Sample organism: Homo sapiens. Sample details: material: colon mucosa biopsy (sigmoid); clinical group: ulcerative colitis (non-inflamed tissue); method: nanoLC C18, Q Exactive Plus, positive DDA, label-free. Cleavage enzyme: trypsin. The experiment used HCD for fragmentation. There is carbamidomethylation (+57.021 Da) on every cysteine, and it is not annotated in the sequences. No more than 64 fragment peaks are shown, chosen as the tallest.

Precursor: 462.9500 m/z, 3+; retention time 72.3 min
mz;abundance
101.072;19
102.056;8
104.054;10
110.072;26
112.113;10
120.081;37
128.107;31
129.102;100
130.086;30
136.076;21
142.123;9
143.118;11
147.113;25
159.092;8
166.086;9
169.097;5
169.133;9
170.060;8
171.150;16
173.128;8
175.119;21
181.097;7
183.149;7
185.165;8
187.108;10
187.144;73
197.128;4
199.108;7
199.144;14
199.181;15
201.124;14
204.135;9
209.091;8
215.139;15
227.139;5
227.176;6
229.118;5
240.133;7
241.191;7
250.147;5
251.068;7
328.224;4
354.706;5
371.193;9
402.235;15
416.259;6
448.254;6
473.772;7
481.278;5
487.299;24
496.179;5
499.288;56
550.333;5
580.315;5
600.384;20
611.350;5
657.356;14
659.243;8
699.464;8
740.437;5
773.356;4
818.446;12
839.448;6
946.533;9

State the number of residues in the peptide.
13 amino acid residues.

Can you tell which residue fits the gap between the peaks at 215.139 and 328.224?
With a residue mass of 113.084, leucine or isoleucine (L/I) matches the gap of 113.085.

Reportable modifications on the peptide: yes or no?
The answer is no.

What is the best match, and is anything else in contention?
TIIIKGYVPPTGK (very strong, 99%)

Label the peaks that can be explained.
147.113 [y1] | 204.135 [y2] | 402.235 [y4] | 499.288 [y5] | 250.147 [y5^2+] | 818.446 [y8] | 946.533 [y9] | 473.772 [y9^2+] | 215.139 [b2] | 328.224 [b3] | 129.102 [y1-H2O] | 130.086 [y1-NH3] | 187.108 [y2-NH3] | 481.278 [y5-H2O] | 197.128 [b2-H2O] | 187.144 [a2] | 448.254 [internal KGYV] | 136.076 [imm(Y)]

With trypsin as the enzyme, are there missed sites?
1 found, after K5.

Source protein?
Galectin-4 (LGALS4, P56470), residues 207 to 219.

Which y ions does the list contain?
y1, y2, y4, y5, y8 and y9.

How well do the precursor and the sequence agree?
m/z calculated: 462.9500. Resulting error: 0.0 ppm.